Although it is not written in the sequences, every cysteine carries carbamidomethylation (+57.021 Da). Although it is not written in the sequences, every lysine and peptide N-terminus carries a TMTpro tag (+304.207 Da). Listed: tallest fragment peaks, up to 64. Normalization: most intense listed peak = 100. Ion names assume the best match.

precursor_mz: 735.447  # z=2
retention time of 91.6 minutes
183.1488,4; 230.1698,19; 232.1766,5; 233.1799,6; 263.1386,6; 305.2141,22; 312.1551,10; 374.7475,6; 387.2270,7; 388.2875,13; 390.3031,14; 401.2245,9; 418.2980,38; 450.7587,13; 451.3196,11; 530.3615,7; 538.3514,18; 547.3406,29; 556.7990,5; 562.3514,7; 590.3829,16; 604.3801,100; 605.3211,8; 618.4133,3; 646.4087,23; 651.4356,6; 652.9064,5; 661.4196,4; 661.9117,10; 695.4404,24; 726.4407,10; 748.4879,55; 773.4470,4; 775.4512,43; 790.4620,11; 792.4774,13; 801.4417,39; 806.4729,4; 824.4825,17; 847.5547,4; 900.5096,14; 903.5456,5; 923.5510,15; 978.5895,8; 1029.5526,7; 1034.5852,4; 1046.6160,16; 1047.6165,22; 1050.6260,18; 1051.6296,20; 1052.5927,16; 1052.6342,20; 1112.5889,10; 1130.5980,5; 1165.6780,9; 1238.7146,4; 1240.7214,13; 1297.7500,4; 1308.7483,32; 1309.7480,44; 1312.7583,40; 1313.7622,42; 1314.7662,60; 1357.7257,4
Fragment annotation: 263.14 y2; 695.44 y3; 824.48 y4; 923.55 y5; 1052.59 y6; 418.30 b1; 547.34 b2; 646.41 b3; 775.45 b4; 604.38 b5(2+); 652.91 b6(2+); 806.47 y4-18; 1034.59 y6-18; 390.30 a1; 618.41 a3; 726.44 precursor-18(2+); 661.42 int(VEK); 790.46 int(EVEK); 305.21 cleaved tag
Ranking:
- IEVEKPF	very high
Mods: only the fixed ones
Chemical formula: C57[13C]14H114N10[15N]4O18
Calculated monoisotopic mass: 1468.8787 Da
Explained intensity: 36%
Protein: Peptidyl-prolyl cis-trans isomerase B (PPIB, P23284)
Order not fixed by the main ion series: none

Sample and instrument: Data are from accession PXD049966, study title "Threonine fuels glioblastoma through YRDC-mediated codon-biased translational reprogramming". The sample material stems from Homo sapiens. Sample details: strain: GSC456; material: glioblastoma stem cells; health: glioblastoma; fraction: 04. Proteins were subjected to digestion with trypsin. The measurements used Orbitrap Fusion Lumos as the mass spectrometer and HCD for fragmentation.